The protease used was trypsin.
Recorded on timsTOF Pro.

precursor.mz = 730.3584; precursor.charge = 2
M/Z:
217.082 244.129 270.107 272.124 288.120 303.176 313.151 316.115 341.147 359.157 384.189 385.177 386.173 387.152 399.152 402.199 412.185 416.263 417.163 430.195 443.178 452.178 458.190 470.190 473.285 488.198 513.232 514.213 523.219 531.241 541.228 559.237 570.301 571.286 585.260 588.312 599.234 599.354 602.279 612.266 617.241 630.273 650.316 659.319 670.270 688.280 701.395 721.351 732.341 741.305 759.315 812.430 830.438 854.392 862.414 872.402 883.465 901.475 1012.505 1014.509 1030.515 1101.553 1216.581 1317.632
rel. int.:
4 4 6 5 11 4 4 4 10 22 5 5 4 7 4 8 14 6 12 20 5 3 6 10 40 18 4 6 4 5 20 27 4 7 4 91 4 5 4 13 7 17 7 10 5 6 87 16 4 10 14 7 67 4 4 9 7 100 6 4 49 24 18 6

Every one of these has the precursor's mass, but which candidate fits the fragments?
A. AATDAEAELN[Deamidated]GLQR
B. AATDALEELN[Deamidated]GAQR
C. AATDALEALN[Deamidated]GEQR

A
The number of matched b and y ions is 19 for A, 9 for B and 9 for C.

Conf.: 99%
Fragment matches:
- 303.176: y2
- 416.263: y3
- 473.285: y4
- 588.312: y5
- 701.395: y6
- 830.438: y7
- 901.475: y8
- 1030.515: y9
- 1101.553: y10
- 1216.581: y11
- 1317.632: y12
- 659.319: y12 2+
- 244.129: b3
- 359.157: b4
- 430.195: b5
- 559.237: b6
- 630.273: b7
- 759.315: b8
- 872.402: b9
- 571.286: y5-NH3
- 812.430: y7-H2O
- 883.465: y8-H2O
- 1012.505: y9-H2O
- 650.316: y12-H2O 2+
- 341.147: b4-H2O
- 412.185: b5-H2O
- 541.228: b6-H2O
- 612.266: b7-H2O
- 741.305: b8-H2O
- 854.392: b9-H2O
- 402.199: a5
- 531.241: a6
- 602.279: a7
- 721.351: prec-H2O 2+
- 217.082: int. TD
- 270.107: int. ATD-H2O
- 272.124: int. AEA
- 288.120: int. ATD
- 316.115: int. DAE
- 387.152: int. DAEA
- 417.163: int. TDAE